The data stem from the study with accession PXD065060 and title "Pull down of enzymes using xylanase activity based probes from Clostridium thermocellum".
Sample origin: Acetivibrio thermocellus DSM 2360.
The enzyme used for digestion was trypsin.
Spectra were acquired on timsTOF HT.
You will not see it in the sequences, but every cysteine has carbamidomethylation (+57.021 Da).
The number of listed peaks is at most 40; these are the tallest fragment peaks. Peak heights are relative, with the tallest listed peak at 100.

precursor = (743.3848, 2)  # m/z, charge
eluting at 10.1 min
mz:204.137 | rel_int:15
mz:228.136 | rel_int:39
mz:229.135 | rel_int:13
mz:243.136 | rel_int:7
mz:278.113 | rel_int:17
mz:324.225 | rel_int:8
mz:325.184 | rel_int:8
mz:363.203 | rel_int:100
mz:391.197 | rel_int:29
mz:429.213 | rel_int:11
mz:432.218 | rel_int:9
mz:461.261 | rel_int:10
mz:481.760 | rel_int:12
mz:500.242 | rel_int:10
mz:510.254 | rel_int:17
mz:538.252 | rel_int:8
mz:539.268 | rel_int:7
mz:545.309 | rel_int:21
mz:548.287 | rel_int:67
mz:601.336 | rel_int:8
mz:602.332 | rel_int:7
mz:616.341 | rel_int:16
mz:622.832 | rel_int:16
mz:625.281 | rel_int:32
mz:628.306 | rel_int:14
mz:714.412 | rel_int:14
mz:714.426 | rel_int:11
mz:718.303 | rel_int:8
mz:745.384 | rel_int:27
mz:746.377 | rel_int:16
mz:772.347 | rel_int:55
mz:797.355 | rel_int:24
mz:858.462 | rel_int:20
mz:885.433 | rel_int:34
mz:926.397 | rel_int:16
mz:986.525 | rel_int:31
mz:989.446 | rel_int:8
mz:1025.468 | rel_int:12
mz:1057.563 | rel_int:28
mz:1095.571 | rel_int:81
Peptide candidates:
1. ELWAQLEALEQR | secure
Molecular formula: C66H104N18O21 | Calculated mass: 1484.7623 Da | Intensity explained: 22% | Bonds covered: 8 of 11 | From protein: Phosphoenolpyruvate carboxykinase [GTP] (pckG, A3DJE3) | Neutral mass: 1484.755 Da | Residues the ladder does not order: E1-L2, E10-R12
Marked peaks:
mz,ion
243.14,b2
429.21,b3
432.22,y3
500.24,b4
545.31,y4
616.34,y5
628.31,b5
745.38,y6
858.46,y7
986.53,y8
1057.56,y9